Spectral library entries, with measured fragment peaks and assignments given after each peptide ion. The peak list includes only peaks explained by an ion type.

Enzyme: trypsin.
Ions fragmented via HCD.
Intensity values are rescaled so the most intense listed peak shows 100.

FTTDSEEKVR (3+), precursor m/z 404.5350
102.055 Th, 3 <E immonium>
112.087 Th, 3 <R-17 immonium>
120.080 Th, 21 <F immonium>
158.092 Th, 9 <y1-17>
175.118 Th, 100 <y1>
189.087 Th, 3 <TD-28 internal>
217.080 Th, 3 <TD internal>
221.128 Th, 6 <a2>
231.115 Th, 18 <b2-18>
274.187 Th, 10 <y2>
374.204 Th, 7 <y6^2+>
431.716 Th, 4 <y7^2+>
473.234 Th, 3 <y8-18^2+>
482.242 Th, 6 <y8^2+>
531.324 Th, 4 <y4>
660.363 Th, 5 <y5>
747.400 Th, 10 <y6>
862.424 Th, 12 <y7>
ID confidence: 99%

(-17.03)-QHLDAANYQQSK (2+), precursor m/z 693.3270
110.071 Th, 7 <H immonium>
129.102 Th, 29 <y1-18>
130.086 Th, 9 <y1-17>
147.113 Th, 16 <y1>
201.123 Th, 12 <LD-28 internal>
221.103 Th, 29 <a2>
229.117 Th, 9 <LD internal>
234.145 Th, 11 <y2>
249.098 Th, 100 <b2>
362.184 Th, 27 <b3>
477.209 Th, 59 <b4>
548.245 Th, 42 <b5>
619.284 Th, 14 <b6>
653.332 Th, 20 <y5>
684.327 Th, 27 <p-18^2+>
733.324 Th, 17 <b7>
767.372 Th, 22 <y6>
838.410 Th, 36 <y7>
896.401 Th, 11 <b8>
909.437 Th, 27 <y8>
1024.469 Th, 52 <y9>
1137.557 Th, 25 <y10>
ID confidence: 99%

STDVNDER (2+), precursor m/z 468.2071
102.054 Th, 26 <E immonium>
161.091 Th, 31 <a2>
171.076 Th, 18 <b2-18>
175.118 Th, 100 <y1>
189.086 Th, 23 <b2>
267.115 Th, 28 <y4^2+>
286.102 Th, 17 <b3-18>
304.114 Th, 14 <b3>
304.160 Th, 41 <y2>
419.185 Th, 9 <y3>
533.231 Th, 41 <y4>
632.298 Th, 39 <y5>
747.325 Th, 92 <y6>
ID confidence: 99%

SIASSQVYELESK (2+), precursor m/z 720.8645
101.070 Th, 4 <Q immonium>
129.102 Th, 8 <y1-18>
130.087 Th, 4 <y1-17>
136.075 Th, 6 <Y immonium>
147.112 Th, 8 <y1>
159.076 Th, 7 <AS internal>
173.128 Th, 100 <a2>
201.123 Th, 63 <b2>
215.139 Th, 4 <EL-28 internal>
216.098 Th, 6 <SQ internal>
234.145 Th, 14 <y2>
243.134 Th, 3 <EL internal>
272.161 Th, 20 <b3>
293.112 Th, 5 <YE internal>
345.177 Th, 6 <y3-18>
363.187 Th, 10 <y3>
406.199 Th, 3 <YEL internal>
428.217 Th, 4 <b5-18>
476.274 Th, 12 <y4>
533.267 Th, 3 <y9-17^2+>
587.311 Th, 4 <y5-18>
605.319 Th, 11 <y5>
620.809 Th, 3 <y11^2+>
768.382 Th, 36 <y6>
867.450 Th, 24 <y7>
978.497 Th, 4 <y8-17>
995.510 Th, 14 <y8>
1065.524 Th, 3 <y9-17>
1082.541 Th, 21 <y9>
1169.581 Th, 34 <y10>
1222.613 Th, 5 <y11-18>
1223.597 Th, 6 <y11-17>
1240.614 Th, 55 <y11>
ID confidence: 99%

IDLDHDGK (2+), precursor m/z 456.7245
84.081 Th, 19 <K-17 immonium>
86.096 Th, 100 <L/I immonium>
110.071 Th, 22 <H immonium>
129.101 Th, 46 <y1-18>
147.112 Th, 26 <y1>
201.121 Th, 33 <a2>
204.134 Th, 25 <y2>
229.118 Th, 29 <b2>
571.245 Th, 20 <y5>
709.313 Th, 23 <b6>
799.360 Th, 95 <y7>
ID confidence: 99%

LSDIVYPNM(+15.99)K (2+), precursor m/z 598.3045
86.096 Th, 46 <L/I immonium>
129.102 Th, 48 <y1-18>
136.075 Th, 72 <Y immonium>
147.112 Th, 43 <y1>
173.127 Th, 43 <a2>
183.113 Th, 31 <b2-18>
201.122 Th, 53 <b2>
294.147 Th, 25 <y2>
298.139 Th, 52 <b3-18>
316.150 Th, 100 <b3>
441.246 Th, 45 <y4-64>
505.243 Th, 97 <y4>
767.376 Th, 76 <y6>
ID confidence: 99%